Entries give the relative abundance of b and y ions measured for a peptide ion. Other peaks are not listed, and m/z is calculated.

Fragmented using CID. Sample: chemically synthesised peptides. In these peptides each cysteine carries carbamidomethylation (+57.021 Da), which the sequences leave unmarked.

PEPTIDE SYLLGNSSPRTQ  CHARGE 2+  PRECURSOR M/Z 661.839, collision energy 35
MZ=248.124|INT=8[y2] MZ=251.103|INT=20[b2] MZ=338.175|INT=3[y6 2+] MZ=364.187|INT=74[b3] MZ=395.196|INT=3[y7 2+]
MZ=404.225|INT=6[y3] MZ=423.707|INT=10[y8 2+] MZ=477.271|INT=41[b4] MZ=480.249|INT=18[y9 2+] MZ=501.278|INT=100[y4]
MZ=536.791|INT=53[y10 2+] MZ=538.280|INT=4[b10 2+] MZ=588.310|INT=50[y5] MZ=618.323|INT=17[y11 2+] MZ=648.335|INT=15[b6]
MZ=675.342|INT=28[y6] MZ=735.367|INT=25[b7] MZ=789.385|INT=20[y7] MZ=822.399|INT=21[b8] MZ=846.406|INT=93[y8]
MZ=919.452|INT=3[b9] MZ=959.490|INT=44[y9] MZ=1072.575|INT=6[y10] MZ=1075.553|INT=26[b10] MZ=1176.601|INT=5[b11]

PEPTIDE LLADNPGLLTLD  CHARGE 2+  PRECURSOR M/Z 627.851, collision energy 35
MZ=227.175|INT=6[b2] MZ=247.129|INT=24[y2] MZ=348.177|INT=26[y3] MZ=413.239|INT=12[b4] MZ=461.261|INT=50[y4]
MZ=527.282|INT=68[b5] MZ=574.345|INT=32[y5] MZ=681.357|INT=3[b7] MZ=728.419|INT=71[y7] MZ=794.441|INT=59[b8]
MZ=842.462|INT=15[y8] MZ=907.525|INT=100[b9] MZ=957.489|INT=3[y9] MZ=1008.572|INT=50[b10] MZ=1028.526|INT=6[y10]
MZ=1121.656|INT=12[b11] MZ=1141.610|INT=6[y11]

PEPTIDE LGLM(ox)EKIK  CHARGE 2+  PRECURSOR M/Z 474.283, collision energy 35
MZ=147.113|INT=12[y1] MZ=171.113|INT=8[b2] MZ=260.197|INT=14[y2] MZ=284.197|INT=7[b3] MZ=332.689|INT=6[y5 2+]
MZ=344.689|INT=1[b6 2+] MZ=388.292|INT=22[y3] MZ=389.231|INT=62[y6 2+] MZ=401.231|INT=6[b7 2+] MZ=417.741|INT=100[y7 2+]
MZ=431.232|INT=9[b4] MZ=517.334|INT=17[y4] MZ=560.275|INT=14[b5] MZ=664.370|INT=34[y5] MZ=688.370|INT=16[b6]
MZ=777.454|INT=11[y6] MZ=801.454|INT=48[b7] MZ=834.475|INT=23[y7]

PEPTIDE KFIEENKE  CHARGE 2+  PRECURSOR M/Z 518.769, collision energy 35
MZ=259.652|INT=5[b4 2+] MZ=276.171|INT=21[b2] MZ=389.255|INT=18[b3] MZ=390.198|INT=25[y3] MZ=445.243|INT=23[b7 2+]
MZ=454.722|INT=16[y7 2+] MZ=518.297|INT=2[b4] MZ=647.340|INT=28[b5] MZ=648.284|INT=25[y5] MZ=761.383|INT=56[b6]
MZ=889.478|INT=21[b7] MZ=908.436|INT=100[y7]

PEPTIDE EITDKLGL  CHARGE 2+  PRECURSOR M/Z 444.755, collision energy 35
MZ=132.102|INT=8[y1] MZ=189.123|INT=66[y2] MZ=243.134|INT=14[b2] MZ=302.207|INT=20[y3] MZ=323.692|INT=100[y6 2+]
MZ=344.182|INT=3[b3] MZ=379.208|INT=2[b7 2+] MZ=380.234|INT=2[y7 2+] MZ=430.302|INT=38[y4] MZ=545.329|INT=43[y5]
MZ=587.304|INT=3[b5] MZ=646.377|INT=63[y6] MZ=700.388|INT=2[b6] MZ=757.409|INT=2[b7]

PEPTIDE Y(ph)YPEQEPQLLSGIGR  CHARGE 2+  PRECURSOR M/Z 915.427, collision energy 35
MZ=402.246|INT=2[y4] MZ=489.278|INT=9[y5] MZ=602.362|INT=5[y6] MZ=633.196|INT=2[b4] MZ=712.381|INT=100[y13 2+]
MZ=715.446|INT=2[y7] MZ=761.254|INT=3[b5] MZ=890.297|INT=12[b6] MZ=940.557|INT=24[y9] MZ=1069.600|INT=9[y10]
MZ=1115.408|INT=2[b8] MZ=1197.659|INT=6[y11] MZ=1228.492|INT=3[b9] MZ=1341.576|INT=6[b10] MZ=1428.608|INT=2[b11]
MZ=1598.714|INT=3[b13]

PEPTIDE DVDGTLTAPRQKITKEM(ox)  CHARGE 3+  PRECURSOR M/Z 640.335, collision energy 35
MZ=215.103|INT=4[b2] MZ=330.130|INT=2[b3] MZ=387.151|INT=1[b4] MZ=488.199|INT=2[b5] MZ=524.238|INT=3[y4]
MZ=525.292|INT=3[y8 2+] MZ=573.819|INT=15[y9 2+] MZ=601.283|INT=2[b6] MZ=609.337|INT=10[y10 2+] MZ=659.861|INT=27[y11 2+]
MZ=702.330|INT=2[b7] MZ=716.403|INT=26[y12 2+] MZ=748.907|INT=1[b14 2+] MZ=766.927|INT=11[y13 2+] MZ=773.368|INT=1[b8]
MZ=795.438|INT=31[y14 2+] MZ=812.954|INT=1[b15 2+] MZ=852.951|INT=100[y15 2+] MZ=877.476|INT=2[b16 2+]

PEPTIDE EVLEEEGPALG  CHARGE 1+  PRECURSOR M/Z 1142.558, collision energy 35
MZ=543.277|INT=2[y6] MZ=672.320|INT=2[y7] MZ=729.330|INT=5[b6] MZ=786.352|INT=7[b7] MZ=801.362|INT=2[y8]
MZ=883.404|INT=1[b8] MZ=914.447|INT=3[y9] MZ=954.441|INT=19[b9] MZ=1067.526|INT=100[b10]

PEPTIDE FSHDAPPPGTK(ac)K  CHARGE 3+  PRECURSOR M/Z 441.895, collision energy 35
MZ=286.674|INT=2[y5 2+] MZ=328.145|INT=28[b6 2+] MZ=335.200|INT=12[y6 2+] MZ=376.672|INT=100[b7 2+] MZ=383.727|INT=13[y7 2+]
MZ=418.266|INT=2[y3] MZ=425.198|INT=6[b8 2+] MZ=475.287|INT=8[y4] MZ=545.288|INT=1[y10 2+] MZ=558.231|INT=6[b5]
MZ=572.340|INT=70[y5] MZ=655.283|INT=15[b6] MZ=669.393|INT=6[y6] MZ=752.336|INT=1[b7]